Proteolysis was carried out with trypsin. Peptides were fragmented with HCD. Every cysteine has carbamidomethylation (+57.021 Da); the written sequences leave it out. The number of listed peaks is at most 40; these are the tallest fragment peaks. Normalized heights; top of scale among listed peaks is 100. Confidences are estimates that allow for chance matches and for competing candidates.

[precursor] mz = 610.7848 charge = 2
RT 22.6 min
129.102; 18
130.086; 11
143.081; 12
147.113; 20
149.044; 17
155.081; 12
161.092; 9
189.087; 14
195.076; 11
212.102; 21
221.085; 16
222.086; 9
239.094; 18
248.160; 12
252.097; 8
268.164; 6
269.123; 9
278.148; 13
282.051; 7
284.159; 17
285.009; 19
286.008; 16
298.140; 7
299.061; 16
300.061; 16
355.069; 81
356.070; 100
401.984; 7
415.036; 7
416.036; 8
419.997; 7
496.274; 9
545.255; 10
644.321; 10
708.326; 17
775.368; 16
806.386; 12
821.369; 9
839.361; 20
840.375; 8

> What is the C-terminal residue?
K, lysine.

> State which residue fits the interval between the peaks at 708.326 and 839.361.
The separation is 131.035, consistent with methionine (M) at residue mass 131.040.

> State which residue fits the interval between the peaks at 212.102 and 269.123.
The residue matching the gap of 57.021 is glycine (G), residue mass 57.021.

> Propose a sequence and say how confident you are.
NPGIMVGM[Oxidation]EEK
Estimated probability: 95%
Alternatives: n/a

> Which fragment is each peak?
129.102	y1-18
130.086	y1-17
147.113	y1
195.076	b2-17
212.102	b2
252.097	b3-17
268.164	internal-PGI
269.123	b3
545.255	y10-17^2
644.321	y6-64
708.326	y6
775.368	y7-64
839.361	y7
840.375	y7 iso1

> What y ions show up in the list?
y1, y6 and y7.

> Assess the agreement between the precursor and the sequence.
The m/z should be 610.7861 in theory, so the error is -2.2 ppm.